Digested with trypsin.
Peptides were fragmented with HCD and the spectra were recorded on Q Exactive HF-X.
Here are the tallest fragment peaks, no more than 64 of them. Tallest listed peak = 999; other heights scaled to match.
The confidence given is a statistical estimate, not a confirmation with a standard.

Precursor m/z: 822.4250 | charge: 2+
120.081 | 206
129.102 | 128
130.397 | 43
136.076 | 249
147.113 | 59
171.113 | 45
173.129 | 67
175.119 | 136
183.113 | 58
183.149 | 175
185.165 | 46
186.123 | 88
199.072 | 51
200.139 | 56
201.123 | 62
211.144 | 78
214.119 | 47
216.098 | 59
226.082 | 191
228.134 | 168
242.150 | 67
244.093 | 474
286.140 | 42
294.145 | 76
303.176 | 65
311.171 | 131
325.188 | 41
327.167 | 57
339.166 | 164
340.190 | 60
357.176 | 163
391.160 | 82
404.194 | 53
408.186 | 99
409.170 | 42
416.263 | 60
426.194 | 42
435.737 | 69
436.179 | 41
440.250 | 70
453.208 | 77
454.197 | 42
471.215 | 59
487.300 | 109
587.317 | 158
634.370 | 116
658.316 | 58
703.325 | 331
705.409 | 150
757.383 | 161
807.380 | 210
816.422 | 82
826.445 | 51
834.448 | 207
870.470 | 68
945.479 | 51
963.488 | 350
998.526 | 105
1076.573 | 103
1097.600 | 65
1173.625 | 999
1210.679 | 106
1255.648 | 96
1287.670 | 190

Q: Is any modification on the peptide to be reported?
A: No modification to report.

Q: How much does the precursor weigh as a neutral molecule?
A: Subtract 1.00728 from the m/z and multiply the result by 2: 1642.835 Da.

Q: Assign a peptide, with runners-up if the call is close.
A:
  ENLNPIEEAFALQR (0.99)

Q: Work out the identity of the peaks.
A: y1 at 175.12, y2 at 303.18, y3 at 416.26, y4 at 487.30, y5 at 634.37, y6 at 705.41, y7 at 834.45, y8 at 963.49, y9 at 1076.57, y10 at 1173.63, y10^2 at 587.32, y11 at 1287.67, b2 at 244.09, b3 at 357.18, b4 at 471.22, y8-18 at 945.48, b2-18 at 226.08, b3-18 at 339.17, b4-18 at 453.21, b4-17 at 454.20, a2 at 216.10, internal PI-28 at 183.15, internal NL-28 at 200.14, internal PI at 211.14, internal NL at 228.13, internal LQ at 242.15, internal LNP at 325.19, internal PIE at 340.19, imm. F at 120.08

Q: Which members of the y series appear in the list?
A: y1, y2, y3, y4, y5, y6, y7, y8, y9, y10 and y11.

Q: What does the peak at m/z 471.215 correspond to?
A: The peak at m/z 471.215 is assigned to b4, which represents the first 4 residues (ENLN), charge 1+.

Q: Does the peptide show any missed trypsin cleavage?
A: No, none.